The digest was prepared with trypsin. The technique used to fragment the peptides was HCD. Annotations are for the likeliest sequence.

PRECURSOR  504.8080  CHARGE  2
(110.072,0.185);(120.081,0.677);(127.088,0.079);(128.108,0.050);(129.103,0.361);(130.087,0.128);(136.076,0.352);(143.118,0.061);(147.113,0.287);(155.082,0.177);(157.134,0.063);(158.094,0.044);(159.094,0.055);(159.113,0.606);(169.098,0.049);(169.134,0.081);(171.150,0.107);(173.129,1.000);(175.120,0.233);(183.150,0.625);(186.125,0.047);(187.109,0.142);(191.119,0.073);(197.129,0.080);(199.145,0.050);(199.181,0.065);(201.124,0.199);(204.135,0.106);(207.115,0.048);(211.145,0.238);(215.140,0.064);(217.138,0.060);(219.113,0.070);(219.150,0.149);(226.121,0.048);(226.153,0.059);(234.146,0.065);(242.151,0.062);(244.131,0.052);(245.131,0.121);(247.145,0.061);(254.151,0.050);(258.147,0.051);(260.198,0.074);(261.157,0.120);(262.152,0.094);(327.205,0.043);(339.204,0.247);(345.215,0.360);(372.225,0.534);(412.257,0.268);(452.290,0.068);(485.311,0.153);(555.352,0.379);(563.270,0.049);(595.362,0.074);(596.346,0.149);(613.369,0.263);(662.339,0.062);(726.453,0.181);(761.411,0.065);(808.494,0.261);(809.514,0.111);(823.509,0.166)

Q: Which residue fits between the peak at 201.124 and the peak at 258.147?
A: The observed gap, 57.023, agrees with the residue mass of glycine (G), 57.021.

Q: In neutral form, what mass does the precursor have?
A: Computed: 1007.601 Da. Method: (m/z − 1.00728) × 2.

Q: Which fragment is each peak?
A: 147.113 (y1 +K), 345.215 (y3 +PT), 555.352 (y5 +PL), 808.494 (y8 +GPV), 201.124 (b2 +TV), 258.147 (b3 +G), 129.103 (y1-H2O), 130.087 (y1-NH3), 327.205 (y3-H2O), 173.129 (a2), 254.151 (VGP internal)

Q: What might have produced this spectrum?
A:
1) TVGPVPLPTK, 0.99

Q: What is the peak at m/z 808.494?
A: The ion y8 gives the peak at m/z 808.494; it corresponds to the last 8 residues (GPVPLPTK), charge 1+.

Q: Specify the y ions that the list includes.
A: y1, y3, y5 and y8.

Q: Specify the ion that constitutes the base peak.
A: The signal at m/z 173.129 corresponds to a2, namely the first 2 residues (TV), charge 1+, minus CO.